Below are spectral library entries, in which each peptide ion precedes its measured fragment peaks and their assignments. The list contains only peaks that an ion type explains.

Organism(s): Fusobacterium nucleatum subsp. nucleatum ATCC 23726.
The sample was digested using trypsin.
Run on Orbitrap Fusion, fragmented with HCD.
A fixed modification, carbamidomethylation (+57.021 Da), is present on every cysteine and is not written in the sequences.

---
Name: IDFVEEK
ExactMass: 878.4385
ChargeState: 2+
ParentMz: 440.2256
masses: [129.103, 387.189, 147.113, 120.081, 201.124, 258.146, 229.119, 276.156, 130.087, 651.341, 405.199, 766.364, 362.172, 504.268, 376.188, 102.055, 491.215]
heights: [100, 98, 97, 94, 82, 69, 60, 57, 55, 46, 38, 33, 33, 31, 16, 12, 9]
label: ["y1-18", "y3-18", "y1", "immonium F", "a2", "y2-18", "b2", "y2", "y1-17", "y5", "y3", "y6", "internal DFV", "y4", "b3", "immonium E", "internal DFVE"]
Confidence: 0.99

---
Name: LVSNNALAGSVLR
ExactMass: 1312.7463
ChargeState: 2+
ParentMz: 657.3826
masses: [1101.601, 602.363, 715.447, 185.165, 531.326, 786.484, 900.527, 213.160, 175.119, 1014.570, 1084.577, 229.093, 387.163, 202.083, 511.252, 271.177, 288.204, 300.131, 474.305, 315.167, 187.108, 1200.666, 1083.591, 582.289, 387.272, 158.092, 585.337, 883.500, 300.192, 299.172, 698.423, 184.072, 282.182, 396.225, 186.087, 997.538]
heights: [100, 86, 80, 79, 47, 43, 32, 27, 21, 18, 17, 17, 16, 15, 8, 7, 5, 5, 4, 4, 4, 4, 4, 4, 4, 4, 4, 4, 4, 4, 3, 3, 3, 3, 3, 2]
label: ["y11", "y6", "y7", "a2", "y5", "y8", "y9", "b2", "y1", "y10", "y11-17", "internal NN", "internal SNNA", "internal SN", "b5-17", "y2-17", "y2", "internal NNA", "y4", "internal AGSV", "internal VS", "y12", "y11-18", "b6-17", "y3", "y1-17", "y6-17", "y9-17", "b3", "internal NAL", "y7-17", "internal SN-18", "b3-18", "b4-18", "internal NA", "y10-17"]
Confidence: 0.99

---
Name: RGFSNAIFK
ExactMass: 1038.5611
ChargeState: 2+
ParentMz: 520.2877
masses: [633.312, 718.401, 605.317, 129.102, 147.113, 120.081, 562.275, 746.396, 294.182, 865.469, 130.086, 893.465, 616.285, 276.171, 317.160, 729.370, 272.636, 448.232, 545.248, 534.280, 277.155, 281.641, 361.199, 407.266, 430.220, 101.107, 511.777, 883.472, 615.303, 197.103]
heights: [100, 72, 52, 49, 46, 45, 45, 44, 39, 27, 25, 10, 8, 8, 5, 3, 3, 3, 3, 3, 3, 3, 2, 2, 2, 2, 1, 1, 1, 1]
label: ["b6", "a7", "a6", "y1-18", "y1", "immonium F", "b5", "b7", "y2", "a8", "y1-17", "b8", "b6-17", "y2-18", "b6^2+", "b7-17", "b5-18^2+", "b4", "b5-17", "a5", "y2-17", "b5^2+", "b3", "y3", "b4-18", "immonium K", "prec-17^2+", "y8", "b6-18", "b2-17"]
Confidence: 0.99

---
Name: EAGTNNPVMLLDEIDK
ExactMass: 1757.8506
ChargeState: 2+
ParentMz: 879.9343
masses: [1172.624, 976.503, 845.462, 262.140, 619.294, 732.379, 504.268, 328.170, 183.077, 441.254, 358.162, 341.146, 375.225, 1075.572, 197.129, 201.087, 169.134, 147.113, 173.092, 569.233, 570.219, 669.365, 471.246, 212.103, 554.337, 486.257, 216.098, 229.093, 1286.662, 159.076, 245.077, 245.132, 311.172, 255.109, 229.119, 273.120, 1400.713, 473.195, 473.244, 258.109, 455.190, 342.203, 244.129, 230.114, 217.137, 442.213]
heights: [100, 65, 52, 51, 48, 48, 33, 29, 26, 26, 24, 23, 23, 22, 22, 21, 19, 19, 18, 17, 17, 16, 15, 14, 13, 12, 12, 12, 11, 11, 11, 10, 10, 10, 10, 9, 9, 8, 8, 8, 8, 6, 6, 6, 6, 5]
label: ["y10", "y8", "y7", "y2", "y5", "y6", "y4", "internal PVM", "b2-18", "internal PVML", "internal LDE", "b4-18", "y3", "y9", "internal PV", "b2", "internal PV-28", "y1", "a2", "b6-18", "b6-17", "internal PVMLLD", "internal LLDE", "internal NP", "internal PVMLL", "y4-18", "internal TN", "internal NN", "y11", "internal GT", "internal DE", "internal ML", "internal NPV", "internal GTN-18", "internal LD", "internal GTN", "y12", "b5", "internal MLLD", "b3", "b5-18", "internal LLD", "y2-18", "a3", "internal ML-28", "internal NPVM"]
Confidence: 0.99

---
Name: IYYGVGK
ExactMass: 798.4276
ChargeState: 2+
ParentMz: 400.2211
masses: [136.076, 86.097, 204.135, 129.102, 360.225, 299.139, 249.160, 384.156, 147.113, 186.124, 221.092, 327.134, 523.288, 303.203, 130.086, 187.108, 686.351, 193.098, 157.097, 277.155, 377.182, 320.161, 214.119, 101.107]
heights: [100, 66, 60, 30, 23, 21, 21, 19, 17, 15, 15, 14, 13, 13, 10, 5, 4, 3, 2, 2, 2, 2, 2, 2]
label: ["immonium Y", "immonium L/I", "y2", "y1-18", "y4", "internal YY-28", "a2", "internal YYG", "y1", "y2-18", "internal YG", "internal YY", "y5", "y3", "y1-17", "y2-17", "y6", "internal YG-28", "internal GV", "b2", "internal YGVG", "internal YGV", "internal GVG", "immonium K"]
Confidence: 0.99

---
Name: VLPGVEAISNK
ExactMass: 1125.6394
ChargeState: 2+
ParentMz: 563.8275
masses: [185.165, 457.752, 817.443, 155.082, 454.231, 914.496, 348.189, 129.102, 661.353, 532.310, 383.193, 254.151, 760.422, 461.273, 261.156, 213.160, 147.113, 567.315, 357.178, 244.130, 130.086, 127.087, 286.140, 300.156, 643.343, 331.162, 157.097, 201.087, 897.470, 800.421, 448.747, 229.119, 314.172, 201.124, 799.431, 330.178, 443.264, 272.161, 157.134, 896.484, 401.204, 185.129, 296.161, 444.246, 202.082, 515.285, 514.296, 243.146, 268.166]
heights: [100, 88, 86, 76, 65, 60, 57, 49, 47, 41, 39, 37, 26, 26, 25, 24, 22, 19, 18, 11, 11, 10, 9, 8, 8, 7, 7, 6, 6, 6, 5, 5, 5, 5, 4, 4, 4, 4, 3, 3, 3, 3, 3, 3, 2, 2, 2, 2, 2]
label: ["a2", "y9^2+", "y8", "internal PG", "internal PGVEA", "y9", "y3", "y1-18", "y6", "y5", "internal PGVE", "internal PGV", "y7", "y4", "y2", "b2", "y1", "internal PGVEAI", "internal GVEA", "y2-17", "y1-17", "internal PG-28", "internal GVE", "internal VEA", "y6-18", "y3-17", "internal GV", "internal EA", "y9-17", "y8-17", "y9-18^2+", "internal VE", "internal EAI", "internal IS", "y8-18", "y3-18", "y4-18", "internal AIS", "internal AI-28", "y9-18", "internal EAIS", "internal AI", "internal EAI-18", "y4-17", "internal SN", "y5-17", "y10^2+", "y2-18", "internal LPG"]
Confidence: 0.99